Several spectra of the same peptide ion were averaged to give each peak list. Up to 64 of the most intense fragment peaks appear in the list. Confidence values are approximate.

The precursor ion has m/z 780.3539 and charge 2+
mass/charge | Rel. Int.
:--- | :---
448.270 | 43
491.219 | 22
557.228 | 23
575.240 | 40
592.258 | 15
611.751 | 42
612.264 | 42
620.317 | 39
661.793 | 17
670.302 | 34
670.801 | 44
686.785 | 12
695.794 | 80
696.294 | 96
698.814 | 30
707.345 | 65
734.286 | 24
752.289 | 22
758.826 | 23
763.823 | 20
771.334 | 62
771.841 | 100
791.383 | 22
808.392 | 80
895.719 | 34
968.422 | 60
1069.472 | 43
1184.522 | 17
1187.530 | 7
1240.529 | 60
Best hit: YGVGNTC(cam)TSGDTLSK
Estimated confidence: secure, 99%
Other possibilities: nothing close
Modified residues: carbamidomethylation on C7
Cleavages seen: 9 of 14
Order not fixed by the main ion series: G4-N5, G10-D11, T12-K15
Peaks accounted for: [(448.270, "y_4"), (620.317, "y_6"), (707.345, "y_7"), (808.392, "y_8"), (968.422, "y_9"), (1069.472, "y_10"), (1240.529, "y_12"), (670.302, "y_13(2+)"), (698.814, "y_14(2+)"), (491.219, "b_5"), (592.258, "b_6"), (752.289, "b_7"), (612.264, "y_12-NH3(2+)"), (661.793, "y_13-NH3(2+)"), (575.240, "b_6-NH3"), (734.286, "b_7-H2O"), (771.334, "prec-H2O(2+)"), (771.841, "prec-NH3(2+)"), (670.801, "y_13(2+)+i")]

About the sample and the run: The sample was obtained from Zea mays. Fragmentation | CID.